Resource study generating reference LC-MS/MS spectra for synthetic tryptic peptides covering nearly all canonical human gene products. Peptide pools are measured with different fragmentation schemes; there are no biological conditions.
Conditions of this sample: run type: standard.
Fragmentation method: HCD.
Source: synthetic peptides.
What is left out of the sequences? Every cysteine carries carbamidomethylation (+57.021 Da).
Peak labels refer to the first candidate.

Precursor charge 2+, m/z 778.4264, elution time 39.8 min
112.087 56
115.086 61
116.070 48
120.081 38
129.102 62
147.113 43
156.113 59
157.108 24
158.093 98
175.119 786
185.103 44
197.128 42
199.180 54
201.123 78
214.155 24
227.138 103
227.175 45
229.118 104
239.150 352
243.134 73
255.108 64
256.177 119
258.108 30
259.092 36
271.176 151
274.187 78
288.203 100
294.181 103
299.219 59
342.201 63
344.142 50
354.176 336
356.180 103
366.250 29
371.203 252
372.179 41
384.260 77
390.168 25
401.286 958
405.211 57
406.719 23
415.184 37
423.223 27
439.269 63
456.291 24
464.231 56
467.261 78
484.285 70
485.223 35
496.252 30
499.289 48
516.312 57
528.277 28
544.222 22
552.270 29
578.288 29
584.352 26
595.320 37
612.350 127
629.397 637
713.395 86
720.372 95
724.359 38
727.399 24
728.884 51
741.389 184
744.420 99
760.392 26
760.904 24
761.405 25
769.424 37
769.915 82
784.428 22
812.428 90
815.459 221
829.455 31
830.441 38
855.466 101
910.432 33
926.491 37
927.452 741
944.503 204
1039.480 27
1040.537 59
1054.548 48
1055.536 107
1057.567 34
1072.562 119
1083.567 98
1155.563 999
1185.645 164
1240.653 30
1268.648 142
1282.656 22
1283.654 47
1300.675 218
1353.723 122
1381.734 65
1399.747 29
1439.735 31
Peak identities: 175.119 -> y_1 | 288.203 -> y_2 | 401.286 -> y_3 | 516.312 -> y_4 | 629.397 -> y_5 | 744.420 -> y_6 | 815.459 -> y_7 | 944.503 -> y_8 | 1072.562 -> y_9 | 1185.645 -> y_10 | 1300.675 -> y_11 | 728.884 -> y_12^2+ | 256.177 -> b_2 | 371.203 -> b_3 | 484.285 -> b_4 | 612.350 -> b_5 | 741.389 -> b_6 | 812.428 -> b_7 | 406.719 -> b_7^2+ | 927.452 -> b_8 | 464.231 -> b_8^2+ | 1040.537 -> b_9 | 1155.563 -> b_10 | 578.288 -> b_10^2+ | 1268.648 -> b_11 | 1381.734 -> b_12 | 157.108 -> y_1-H2O | 158.093 -> y_1-NH3 | 271.176 -> y_2-NH3 | 384.260 -> y_3-NH3 | 499.289 -> y_4-NH3 | 727.399 -> y_6-NH3 | 926.491 -> y_8-H2O | 1054.548 -> y_9-H2O | 1055.536 -> y_9-NH3 | 528.277 -> y_9-NH3^2+ | 1282.656 -> y_11-H2O | 1283.654 -> y_11-NH3 | 1439.735 -> y_12-NH3 | 720.372 -> y_12-NH3^2+ | 239.150 -> b_2-NH3 | 354.176 -> b_3-NH3 | 467.261 -> b_4-NH3 | 595.320 -> b_5-NH3 | 724.359 -> b_6-NH3 | 910.432 -> b_8-NH3 | 456.291 -> a_4 | 584.352 -> a_5 | 713.395 -> a_6 | 784.428 -> a_7 | 1240.653 -> a_11 | 769.424 -> parent-H2O^2+ | 769.915 -> parent-NH3^2+ | 199.180 -> internal-LL-CO | 201.123 -> internal-DL-CO | 227.175 -> internal-LL | 229.118 -> internal-DL | 258.108 -> internal-QE | 342.201 -> internal-LDL | 344.142 -> internal-DLD | 415.184 -> internal-ADLD | 112.087 -> immonium R-NH3
Rank 1: VRDLQEADLDLLR (confident)
Formula: C66H114N20O23
Intensity explained: 82%
Bonds covered: 12 of 12
Neutral mass: 1554.838 Da